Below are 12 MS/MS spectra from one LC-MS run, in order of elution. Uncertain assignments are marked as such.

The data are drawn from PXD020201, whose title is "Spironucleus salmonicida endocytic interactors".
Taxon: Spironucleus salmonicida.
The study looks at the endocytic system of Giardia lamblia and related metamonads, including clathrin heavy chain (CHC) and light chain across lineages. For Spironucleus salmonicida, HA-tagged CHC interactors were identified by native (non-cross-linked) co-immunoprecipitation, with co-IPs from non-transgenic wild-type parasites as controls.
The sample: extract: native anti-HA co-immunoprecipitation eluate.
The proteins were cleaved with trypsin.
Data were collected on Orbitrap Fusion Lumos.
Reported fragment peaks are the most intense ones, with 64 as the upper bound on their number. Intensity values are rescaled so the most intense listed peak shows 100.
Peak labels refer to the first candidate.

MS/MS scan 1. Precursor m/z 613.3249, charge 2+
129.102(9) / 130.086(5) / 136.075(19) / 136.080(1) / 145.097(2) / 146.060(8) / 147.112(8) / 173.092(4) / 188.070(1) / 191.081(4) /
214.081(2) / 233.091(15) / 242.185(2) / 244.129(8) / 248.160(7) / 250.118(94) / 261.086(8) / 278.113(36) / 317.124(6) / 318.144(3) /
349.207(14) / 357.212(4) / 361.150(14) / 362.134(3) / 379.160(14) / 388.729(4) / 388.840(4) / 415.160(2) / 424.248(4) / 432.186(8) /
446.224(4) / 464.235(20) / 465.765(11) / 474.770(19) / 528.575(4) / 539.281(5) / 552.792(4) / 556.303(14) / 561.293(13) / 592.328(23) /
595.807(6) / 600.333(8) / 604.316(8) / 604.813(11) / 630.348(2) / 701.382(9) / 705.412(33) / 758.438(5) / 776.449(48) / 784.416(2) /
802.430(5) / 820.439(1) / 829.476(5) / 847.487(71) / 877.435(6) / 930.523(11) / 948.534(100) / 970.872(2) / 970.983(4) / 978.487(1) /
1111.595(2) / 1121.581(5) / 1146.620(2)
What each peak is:
y(9): 948.53
a(2): 250.12
y(8): 847.49
y(7): 776.45
b(2): 278.11
y(6): 705.41
y(5): 592.33
y(4): 464.24
imm Y: 136.08
y(9)++: 474.77
y(3): 349.21
y(10)++: 556.30
b(3): 379.16
b(3)-H2O: 361.15
y(9)-H2O++: 465.77
precursor-NH3++: 604.81
y(9)-H2O: 930.52
y(1)-H2O: 129.10
int. KD: 244.13
y(1): 147.11
b(2)-NH3: 261.09
b(4)-H2O: 432.19
precursor-H2O++: 604.32
y(2): 248.16
b(8): 877.44
y(8)-H2O: 829.48
y(7)-H2O: 758.44
y(1)-NH3: 130.09
y(4)-H2O: 446.22
y(8)++: 424.25
int. TA: 173.09
int. LKD: 357.21
y(7)++: 388.73
b(3)-NH3: 362.13
int. TA-CO: 145.10
int. LK: 242.19
y(10): 1111.60
b(9): 978.49
Suggested sequence: NYTAALKDTTK
Confidence: very strong, 99%
PTMs: none
Molecular formula: C53H88N14O19
Bonds covered: 10 of 10
Measured neutral mass: 1224.635 Da

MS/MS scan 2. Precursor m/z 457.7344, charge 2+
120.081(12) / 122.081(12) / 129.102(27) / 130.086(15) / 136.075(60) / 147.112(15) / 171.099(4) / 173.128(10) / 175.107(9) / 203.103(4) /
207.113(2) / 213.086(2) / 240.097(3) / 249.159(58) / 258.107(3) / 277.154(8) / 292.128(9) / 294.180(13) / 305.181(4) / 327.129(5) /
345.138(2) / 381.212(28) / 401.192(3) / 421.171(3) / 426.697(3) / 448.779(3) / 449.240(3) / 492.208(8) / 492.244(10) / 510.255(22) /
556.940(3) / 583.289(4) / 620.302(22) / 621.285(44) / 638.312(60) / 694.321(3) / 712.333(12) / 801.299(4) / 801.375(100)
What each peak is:
y(6): 801.38
imm Y: 136.08
y(5): 638.31
a(2): 249.16
b(5): 621.29
y(3): 381.21
y(1)-H2O: 129.10
y(4): 510.26
y(5)-H2O: 620.30
y(1)-NH3: 130.09
y(1): 147.11
y(2): 294.18
imm F: 120.08
y(4)-H2O: 492.24
int. YQ: 292.13
b(2): 277.15
int. QESF: 492.21
int. QES-H2O: 327.13
int. QE: 258.11
y(6)++: 401.19
int. YQE: 421.17
int. QE-H2O: 240.10
int. QES: 345.14
Suggested sequence: IYQESFK
Confidence: strong, 90%
Close rivals: LYQESFK - very weak, 5%
PTMs: none
Molecular formula: C43H63N9O13
Bonds covered: 6 of 6
Measured neutral mass: 913.454 Da

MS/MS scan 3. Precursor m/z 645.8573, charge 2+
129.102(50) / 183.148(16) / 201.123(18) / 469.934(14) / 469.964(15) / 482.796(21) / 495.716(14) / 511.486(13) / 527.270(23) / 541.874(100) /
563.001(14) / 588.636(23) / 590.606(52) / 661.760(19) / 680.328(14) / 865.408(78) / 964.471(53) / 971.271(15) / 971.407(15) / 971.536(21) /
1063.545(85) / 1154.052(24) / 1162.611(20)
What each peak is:
y(10): 1063.55
y(8): 865.41
y(9): 964.47
y(1)-H2O: 129.10
y(11): 1162.61
y(6): 680.33
Suggested sequence: KVVVGQISDMSK
Confidence: strong, 90%
PTMs: none
Molecular formula: C55H99N15O18S
Bonds covered: 5 of 11
Measured neutral mass: 1289.700 Da

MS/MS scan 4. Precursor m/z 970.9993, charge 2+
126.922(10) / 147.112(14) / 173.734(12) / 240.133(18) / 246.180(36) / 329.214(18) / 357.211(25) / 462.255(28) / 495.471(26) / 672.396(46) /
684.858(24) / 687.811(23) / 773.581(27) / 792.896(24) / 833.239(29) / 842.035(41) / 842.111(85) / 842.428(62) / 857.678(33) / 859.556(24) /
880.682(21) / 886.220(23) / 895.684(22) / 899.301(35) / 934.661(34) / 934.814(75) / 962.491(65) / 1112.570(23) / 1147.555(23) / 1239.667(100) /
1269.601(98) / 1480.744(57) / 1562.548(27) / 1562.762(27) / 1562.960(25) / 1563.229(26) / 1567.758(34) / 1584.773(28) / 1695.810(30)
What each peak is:
y(11): 1239.67
b(12): 1269.60
precursor-NH3++: 962.49
y(15)++: 842.43
y(6): 672.40
y(2): 246.18
y(14)-NH3: 1567.76
b(16): 1695.81
y(4): 462.26
y(14): 1584.77
b(4): 357.21
y(12)++: 684.86
y(14)++: 792.90
b(3)-H2O: 240.13
a(4): 329.21
y(1): 147.11
Suggested sequence: GTVVSEEPREGQPLSEVK
Confidence: strong, 90%
PTMs: none
Molecular formula: C82H137N23O31
Bonds covered: 8 of 17
Measured neutral mass: 1939.984 Da

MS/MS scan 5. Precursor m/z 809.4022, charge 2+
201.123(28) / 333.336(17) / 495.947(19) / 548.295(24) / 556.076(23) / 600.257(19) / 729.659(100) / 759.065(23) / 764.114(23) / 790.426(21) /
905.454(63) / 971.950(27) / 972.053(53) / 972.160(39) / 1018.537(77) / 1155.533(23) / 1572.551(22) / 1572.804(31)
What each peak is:
y(9): 1018.54
y(8): 905.45
a(2): 201.12
y(7): 790.43
b(5): 600.26
Suggested sequence: DLENQLDDASIKEK
Confidence: weak, 60%
Measured neutral mass: 1616.790 Da

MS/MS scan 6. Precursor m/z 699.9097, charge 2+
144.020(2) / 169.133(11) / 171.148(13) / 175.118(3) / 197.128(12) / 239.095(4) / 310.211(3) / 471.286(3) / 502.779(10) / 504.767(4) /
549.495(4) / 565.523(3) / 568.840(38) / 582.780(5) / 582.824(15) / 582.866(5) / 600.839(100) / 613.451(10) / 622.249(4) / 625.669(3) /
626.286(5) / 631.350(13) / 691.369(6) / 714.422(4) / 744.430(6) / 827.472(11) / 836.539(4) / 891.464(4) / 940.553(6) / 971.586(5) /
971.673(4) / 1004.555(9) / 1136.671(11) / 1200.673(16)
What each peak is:
y(10)++: 600.84
y(10)-CH4SO++: 568.84
y(10): 1200.67
a(2): 171.15
y(5): 631.35
int. VP: 197.13
int. VP-CO: 169.13
y(10)-CH4SO: 1136.67
y(7)-CH4SO: 827.47
y(8)++: 502.78
y(8): 1004.56
y(8)-CH4SO: 940.55
y(6): 744.43
y(7): 891.46
int. PVL: 310.21
y(1): 175.12
Suggested sequence: VVPVLM[Oxidation]LNKVDR
Confidence: very strong, 99%
PTMs: oxidation on M6
Molecular formula: C62H111N17O17S
Bonds covered: 6 of 11
Measured neutral mass: 1397.805 Da

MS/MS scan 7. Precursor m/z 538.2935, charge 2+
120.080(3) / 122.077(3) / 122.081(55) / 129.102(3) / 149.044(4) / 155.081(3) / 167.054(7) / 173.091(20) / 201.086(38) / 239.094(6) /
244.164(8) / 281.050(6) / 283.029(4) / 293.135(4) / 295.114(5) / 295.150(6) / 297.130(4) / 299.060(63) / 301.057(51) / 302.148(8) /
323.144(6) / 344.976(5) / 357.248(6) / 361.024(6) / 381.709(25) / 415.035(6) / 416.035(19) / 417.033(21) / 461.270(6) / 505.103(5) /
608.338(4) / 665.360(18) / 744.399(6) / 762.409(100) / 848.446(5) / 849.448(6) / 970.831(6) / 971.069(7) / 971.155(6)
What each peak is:
y(7): 762.41
b(2): 201.09
y(7)++: 381.71
a(2): 173.09
y(6): 665.36
int. PGF: 302.15
y(7)-H2O: 744.40
y(4): 461.27
y(5): 608.34
imm F: 120.08
y(1)-H2O: 129.10
Suggested sequence: AEIPGFLNSK
Confidence: very strong, 99%
PTMs: none
Molecular formula: C49H78N12O15
Bonds covered: 5 of 9
Measured neutral mass: 1074.572 Da

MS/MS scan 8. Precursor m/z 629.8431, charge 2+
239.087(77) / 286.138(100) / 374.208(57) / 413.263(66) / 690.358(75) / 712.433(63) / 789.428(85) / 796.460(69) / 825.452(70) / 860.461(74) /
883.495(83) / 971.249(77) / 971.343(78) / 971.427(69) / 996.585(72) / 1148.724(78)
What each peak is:
b(3): 286.14
y(7): 789.43
y(6): 690.36
y(8): 860.46
Suggested sequence: GDIIAVTGIPM[Oxidation]R
Confidence: strong, 90%
PTMs: oxidation on M11
Molecular formula: C54H95N15O17S
Bonds covered: 4 of 11
Measured neutral mass: 1257.672 Da

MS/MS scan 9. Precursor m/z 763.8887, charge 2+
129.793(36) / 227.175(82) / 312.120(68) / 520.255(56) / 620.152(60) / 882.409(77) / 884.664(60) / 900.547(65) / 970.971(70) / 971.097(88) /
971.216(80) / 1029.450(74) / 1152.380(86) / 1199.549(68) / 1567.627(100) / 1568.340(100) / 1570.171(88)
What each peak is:
b(2): 227.18
y(8): 882.41
y(9): 1029.45
y(11): 1199.55
y(5): 520.26
Suggested sequence: ILTGLM[Oxidation]FSQGMQGK
Confidence: strong, 90%
PTMs: oxidation on M6
Molecular formula: C66H111N17O20S2
Bonds covered: 5 of 13
Measured neutral mass: 1525.763 Da

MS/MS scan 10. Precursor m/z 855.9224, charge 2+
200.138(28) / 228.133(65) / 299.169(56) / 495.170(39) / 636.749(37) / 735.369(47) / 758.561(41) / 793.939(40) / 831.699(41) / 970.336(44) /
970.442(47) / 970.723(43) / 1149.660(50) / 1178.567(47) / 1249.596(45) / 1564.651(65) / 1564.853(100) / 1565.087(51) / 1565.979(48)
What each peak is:
b(2): 228.13
b(3): 299.17
y(6): 735.37
y(10): 1178.57
y(11): 1249.60
a(2): 200.14
Suggested sequence: NLAYADQTVTDIMQK
Confidence: strong, 90%
PTMs: none
Molecular formula: C73H119N19O26S
Bonds covered: 5 of 14
Measured neutral mass: 1709.830 Da

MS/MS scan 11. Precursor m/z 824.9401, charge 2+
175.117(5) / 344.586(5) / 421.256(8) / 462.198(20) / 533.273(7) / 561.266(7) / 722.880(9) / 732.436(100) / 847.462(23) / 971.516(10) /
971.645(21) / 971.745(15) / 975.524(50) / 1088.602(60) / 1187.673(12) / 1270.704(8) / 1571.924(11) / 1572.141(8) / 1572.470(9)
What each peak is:
y(6): 732.44
y(9): 1088.60
y(8): 975.52
y(7): 847.46
b(4): 462.20
y(10): 1187.67
y(12)-H2O++: 722.88
y(11)-CH4SO: 1270.70
y(3): 421.26
a(5): 533.27
b(5): 561.27
y(1): 175.12
Suggested sequence: VSQM[Oxidation]VIQDPTLFVR
Confidence: very strong, 99%
PTMs: oxidation on M4
Molecular formula: C73H121N19O22S
Bonds covered: 7 of 13
Measured neutral mass: 1647.866 Da

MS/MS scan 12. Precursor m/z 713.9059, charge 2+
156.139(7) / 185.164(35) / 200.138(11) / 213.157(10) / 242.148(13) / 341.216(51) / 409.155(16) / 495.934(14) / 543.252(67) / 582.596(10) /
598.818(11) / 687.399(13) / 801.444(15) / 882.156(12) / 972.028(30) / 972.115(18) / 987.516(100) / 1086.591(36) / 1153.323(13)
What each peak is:
y(8): 987.52
b(3): 341.22
y(9): 1086.59
a(2): 185.16
y(7): 801.44
y(6): 687.40
int. LQ: 242.15
y(10)-H2O++: 598.82
b(2): 213.16
Suggested sequence: VLQVWNANIIEK
Confidence: strong, 90%
PTMs: none
Molecular formula: C66H107N17O18
Bonds covered: 5 of 11
Measured neutral mass: 1425.797 Da